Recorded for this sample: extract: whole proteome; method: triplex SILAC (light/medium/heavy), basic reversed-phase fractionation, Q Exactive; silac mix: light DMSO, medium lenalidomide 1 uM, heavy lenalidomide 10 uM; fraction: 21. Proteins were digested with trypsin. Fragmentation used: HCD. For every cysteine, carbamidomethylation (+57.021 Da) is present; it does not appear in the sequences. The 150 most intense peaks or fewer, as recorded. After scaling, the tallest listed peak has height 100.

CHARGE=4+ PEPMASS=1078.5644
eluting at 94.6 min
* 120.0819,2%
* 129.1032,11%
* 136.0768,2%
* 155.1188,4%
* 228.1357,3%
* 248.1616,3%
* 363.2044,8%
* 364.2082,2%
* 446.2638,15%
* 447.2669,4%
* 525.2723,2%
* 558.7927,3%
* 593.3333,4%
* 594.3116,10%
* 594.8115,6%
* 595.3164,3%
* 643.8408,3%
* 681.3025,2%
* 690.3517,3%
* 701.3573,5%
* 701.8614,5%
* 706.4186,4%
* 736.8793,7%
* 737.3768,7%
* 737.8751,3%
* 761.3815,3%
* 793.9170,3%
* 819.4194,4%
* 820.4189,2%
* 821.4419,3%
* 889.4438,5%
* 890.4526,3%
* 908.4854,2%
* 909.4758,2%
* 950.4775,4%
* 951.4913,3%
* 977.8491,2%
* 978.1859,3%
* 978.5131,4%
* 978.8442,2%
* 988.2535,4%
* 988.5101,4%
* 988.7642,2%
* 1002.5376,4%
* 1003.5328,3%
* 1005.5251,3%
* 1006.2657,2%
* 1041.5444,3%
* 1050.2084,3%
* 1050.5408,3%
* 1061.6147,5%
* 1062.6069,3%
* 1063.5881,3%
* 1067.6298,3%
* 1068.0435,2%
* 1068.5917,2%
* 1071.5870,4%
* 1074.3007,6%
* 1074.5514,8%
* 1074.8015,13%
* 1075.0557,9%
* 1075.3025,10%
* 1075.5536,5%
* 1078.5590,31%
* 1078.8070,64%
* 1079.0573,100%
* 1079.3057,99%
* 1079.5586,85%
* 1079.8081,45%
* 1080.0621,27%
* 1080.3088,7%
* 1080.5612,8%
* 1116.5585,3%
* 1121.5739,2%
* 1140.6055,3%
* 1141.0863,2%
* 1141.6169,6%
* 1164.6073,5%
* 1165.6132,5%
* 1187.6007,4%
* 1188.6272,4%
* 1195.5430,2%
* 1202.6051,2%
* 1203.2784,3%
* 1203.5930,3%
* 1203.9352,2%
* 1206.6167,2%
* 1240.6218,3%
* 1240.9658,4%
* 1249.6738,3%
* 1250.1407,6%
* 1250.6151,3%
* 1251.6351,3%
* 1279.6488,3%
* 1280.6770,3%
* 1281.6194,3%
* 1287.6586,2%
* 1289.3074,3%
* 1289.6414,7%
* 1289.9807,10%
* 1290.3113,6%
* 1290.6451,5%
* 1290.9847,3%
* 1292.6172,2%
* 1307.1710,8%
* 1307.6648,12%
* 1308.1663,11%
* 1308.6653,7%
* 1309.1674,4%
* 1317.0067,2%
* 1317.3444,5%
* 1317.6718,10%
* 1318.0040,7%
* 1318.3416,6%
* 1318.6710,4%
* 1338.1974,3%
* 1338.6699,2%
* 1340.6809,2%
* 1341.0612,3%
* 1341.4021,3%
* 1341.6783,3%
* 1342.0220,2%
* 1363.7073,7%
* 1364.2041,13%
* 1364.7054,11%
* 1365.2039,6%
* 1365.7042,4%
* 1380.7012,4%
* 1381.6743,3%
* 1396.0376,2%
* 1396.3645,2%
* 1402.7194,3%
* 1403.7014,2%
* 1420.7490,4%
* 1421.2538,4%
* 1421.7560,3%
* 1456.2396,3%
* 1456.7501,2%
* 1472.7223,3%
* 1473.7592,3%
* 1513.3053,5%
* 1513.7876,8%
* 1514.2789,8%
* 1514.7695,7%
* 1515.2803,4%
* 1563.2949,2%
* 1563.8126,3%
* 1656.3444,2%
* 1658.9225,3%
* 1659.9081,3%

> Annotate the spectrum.
F immonium = 120.0819, y1-H2O = 129.1032, Y immonium = 136.0768, internal-LN = 228.1357, y2 = 248.1616, b3 = 363.2044, b3 iso1 = 364.2082, y4 = 446.2638, y4 iso1 = 447.2669, b10²⁺ = 558.7927, y5 = 593.3333, b11²⁺ = 594.3116, b11²⁺ iso1 = 594.8115, b11²⁺ iso2 = 595.3164, b12²⁺ = 643.8408, b6 = 690.3517, b13²⁺ = 701.3573, b13²⁺ iso1 = 701.8614, y6 = 706.4186, b14²⁺ = 736.8793, b14²⁺ iso1 = 737.3768, b14²⁺ iso2 = 737.8751, b7 = 761.3815, y14²⁺ = 819.4194, y7 = 821.4419, b8 = 889.4438, b8 iso1 = 890.4526, y24³⁺ = 909.4758, y8 = 950.4775, b27³⁺ = 977.8491, b27³⁺ iso1 = 978.1859, b27³⁺ iso2 = 978.5131, b27³⁺ iso3 = 978.8442, b9 = 1002.5376, b9 iso1 = 1003.5328, y9 = 1063.5881, precursor-NH3⁴⁺ = 1074.3007, precursor-NH3⁴⁺ iso1 = 1074.5514, precursor-NH3⁴⁺ iso2 = 1074.8015, precursor-NH3⁴⁺ iso3 = 1075.0557, precursor⁴⁺ = 1078.5590, precursor⁴⁺ iso1 = 1078.8070, precursor⁴⁺ iso2 = 1079.0573, precursor⁴⁺ iso3 = 1079.3057, b10 = 1116.5585, y20²⁺ = 1140.6055, y31³⁺ = 1141.6169, y10 = 1164.6073, y10 iso1 = 1165.6132, b11 = 1187.6007, b33³⁺ = 1202.6051, y22-H2O²⁺ = 1240.6218, y11 = 1279.6488, b35³⁺ = 1289.3074, b35³⁺ iso1 = 1289.6414, b35³⁺ iso2 = 1289.9807, b35³⁺ iso3 = 1290.3113, y23²⁺ = 1307.1710, y23²⁺ iso1 = 1307.6648, y23²⁺ iso2 = 1308.1663, y23²⁺ iso3 = 1308.6653, y36³⁺ = 1317.0067, y36³⁺ iso1 = 1317.3444, y36³⁺ iso2 = 1317.6718, y36³⁺ iso3 = 1318.0040, y37³⁺ = 1340.6809, y24²⁺ = 1363.7073, y24²⁺ iso1 = 1364.2041, y24²⁺ iso2 = 1364.7054, y24²⁺ iso3 = 1365.2039, y12 = 1380.7012, b14 = 1472.7223

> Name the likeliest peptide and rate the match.
- KYAPTEAQLNAVDALIDSMSLAKKDEKTDTLEDLFPTTK (0.99)